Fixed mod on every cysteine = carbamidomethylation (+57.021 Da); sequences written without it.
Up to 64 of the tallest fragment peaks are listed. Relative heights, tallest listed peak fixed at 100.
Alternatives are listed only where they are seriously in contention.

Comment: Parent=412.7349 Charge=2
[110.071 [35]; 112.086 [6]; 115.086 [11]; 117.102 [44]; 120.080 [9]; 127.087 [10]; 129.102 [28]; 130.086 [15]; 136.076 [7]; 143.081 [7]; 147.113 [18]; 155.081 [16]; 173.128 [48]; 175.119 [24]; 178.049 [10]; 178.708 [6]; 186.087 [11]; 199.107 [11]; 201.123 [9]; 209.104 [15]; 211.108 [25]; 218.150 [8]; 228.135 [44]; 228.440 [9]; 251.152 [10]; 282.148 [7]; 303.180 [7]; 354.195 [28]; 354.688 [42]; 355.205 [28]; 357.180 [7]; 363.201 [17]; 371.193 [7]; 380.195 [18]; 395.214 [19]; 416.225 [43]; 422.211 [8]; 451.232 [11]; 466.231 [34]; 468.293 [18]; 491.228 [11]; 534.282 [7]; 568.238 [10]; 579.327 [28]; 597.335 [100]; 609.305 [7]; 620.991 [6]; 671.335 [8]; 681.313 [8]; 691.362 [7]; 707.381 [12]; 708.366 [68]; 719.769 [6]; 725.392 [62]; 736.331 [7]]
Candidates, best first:
- VQELHAK - 0.99
Precursor mass error: +0.1 ppm
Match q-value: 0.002
Protein's organism: Rattus norvegicus
Observed mass: 823.455 Da
Assigned peaks: 110.071 (H immonium), 129.102 (y1-H2O), 130.086 (y1-NH3), 147.113 (y1), 201.123 (y2-NH3), 209.104 (internal HA), 211.108 (b2-NH3), 218.150 (y2), 228.135 (b2), 251.152 (internal LH), 354.195 (y6-H2O++), 354.688 (y6-NH3++), 355.205 (y3), 357.180 (b3), 363.201 (y6++), 371.193 (internal QEL), 380.195 (internal ELH), 451.232 (internal ELHA), 468.293 (y4), 579.327 (y5-H2O), 597.335 (y5), 707.381 (y6-H2O), 708.366 (y6-NH3), 725.392 (y6)

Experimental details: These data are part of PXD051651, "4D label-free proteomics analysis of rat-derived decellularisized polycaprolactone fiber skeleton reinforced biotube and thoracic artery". In terms of species, the sample is from Rattus norvegicus. Experimental condition: material: decellularized polycaprolactone fiber reinforced biotube. The proteins were cleaved with trypsin. Instrument: Orbitrap Fusion, HCD.